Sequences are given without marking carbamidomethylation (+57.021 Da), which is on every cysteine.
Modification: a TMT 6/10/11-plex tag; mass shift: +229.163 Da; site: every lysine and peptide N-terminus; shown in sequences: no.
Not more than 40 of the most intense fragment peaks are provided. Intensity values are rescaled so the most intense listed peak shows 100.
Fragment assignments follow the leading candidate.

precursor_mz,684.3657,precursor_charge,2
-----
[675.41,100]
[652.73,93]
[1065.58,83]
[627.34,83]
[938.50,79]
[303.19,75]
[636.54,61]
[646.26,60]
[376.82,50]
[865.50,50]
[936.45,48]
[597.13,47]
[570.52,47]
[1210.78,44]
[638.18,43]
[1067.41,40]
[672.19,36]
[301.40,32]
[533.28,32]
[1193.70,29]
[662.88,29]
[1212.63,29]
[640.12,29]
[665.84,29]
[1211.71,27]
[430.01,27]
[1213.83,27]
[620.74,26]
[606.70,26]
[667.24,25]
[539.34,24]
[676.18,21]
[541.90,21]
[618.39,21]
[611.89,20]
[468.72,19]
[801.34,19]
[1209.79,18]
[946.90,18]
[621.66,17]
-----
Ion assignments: {"303.19": "y2", "801.34": "y7", "938.50": "y8", "1067.41": "y9", "301.40": "b1", "430.01": "b2", "638.18": "b4", "376.82": "b5++", "865.50": "b6", "936.45": "b7", "468.72": "b7++", "1065.58": "b8", "533.28": "b8++", "1193.70": "b9", "539.34": "a3", "675.41": "p-H2O++"}
Best match: AEHANLAEQR
Reliability: high, 99%
Other candidates: n/a
PTMs: only the fixed ones | Calculated mass: 1366.7156 Da | Matched intensity: 47% | Bonds covered: 9 of 9 | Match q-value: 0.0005 | Source protein: Nucleoprotein TPR (PAPYR_10645, A0ABQ8U850) | Precursor neutral mass: 1366.717 Da | Residues the ladder does not order: none

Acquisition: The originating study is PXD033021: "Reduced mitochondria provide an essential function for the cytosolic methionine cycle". The biological material was derived from Paratrimastix pyriformis. Protease for the digest: trypsin. Recorded with CID fragmentation (instrument: Orbitrap Fusion). Fragment masses are of low resolution, good to about 0.5 m/z.